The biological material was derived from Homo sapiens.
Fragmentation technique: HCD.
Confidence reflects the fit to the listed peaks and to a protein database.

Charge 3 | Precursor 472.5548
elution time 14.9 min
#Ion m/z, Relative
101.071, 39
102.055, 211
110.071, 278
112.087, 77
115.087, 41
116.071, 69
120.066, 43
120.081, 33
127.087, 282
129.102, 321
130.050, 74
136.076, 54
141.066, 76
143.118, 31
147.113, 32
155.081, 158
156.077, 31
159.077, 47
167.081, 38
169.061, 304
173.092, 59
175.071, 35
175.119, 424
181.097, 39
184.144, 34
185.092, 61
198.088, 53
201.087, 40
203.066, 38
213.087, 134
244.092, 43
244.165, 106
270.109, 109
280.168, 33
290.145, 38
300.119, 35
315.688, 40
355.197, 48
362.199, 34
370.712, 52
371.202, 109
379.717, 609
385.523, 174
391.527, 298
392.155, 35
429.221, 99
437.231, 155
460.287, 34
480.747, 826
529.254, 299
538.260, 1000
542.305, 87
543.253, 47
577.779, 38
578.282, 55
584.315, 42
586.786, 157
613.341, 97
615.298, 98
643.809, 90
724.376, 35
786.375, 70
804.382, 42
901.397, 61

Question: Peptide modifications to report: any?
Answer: None to report.

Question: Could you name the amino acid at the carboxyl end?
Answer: R, that is, arginine.

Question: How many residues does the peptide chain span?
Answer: Number of residues: 13.

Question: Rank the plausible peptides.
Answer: EGGPDSDQAIRDR
Est. probability: 0.99
Next best: none

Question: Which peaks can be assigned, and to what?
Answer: {"175.119": "y1+", "290.145": "y2+", "280.168": "y4++", "315.688": "y5++", "379.717": "y6++", "437.231": "y7++", "480.747": "y8++", "538.260": "y9++", "586.786": "y10++", "391.527": "y10+++", "615.298": "y11++", "643.809": "y12++", "244.092": "b3+", "429.221": "y3-NH3+", "542.305": "y4-NH3+", "613.341": "y5-NH3+", "370.712": "y6-H2O++", "371.202": "y6-NH3++", "529.254": "y9-H2O++", "577.779": "y10-H2O++", "169.061": "b2-H2O+", "102.055": "a1+", "159.077": "a2+", "127.087": "int(GP-CO)", "155.081": "int(GP)", "175.071": "int(DS-CO)", "185.092": "int(PD-CO)", "203.066": "int(DS)", "213.087": "int(PD)", "270.109": "int(GPD)", "300.119": "int(PDS)", "101.071": "imm. Q", "112.087": "imm. R-NH3"}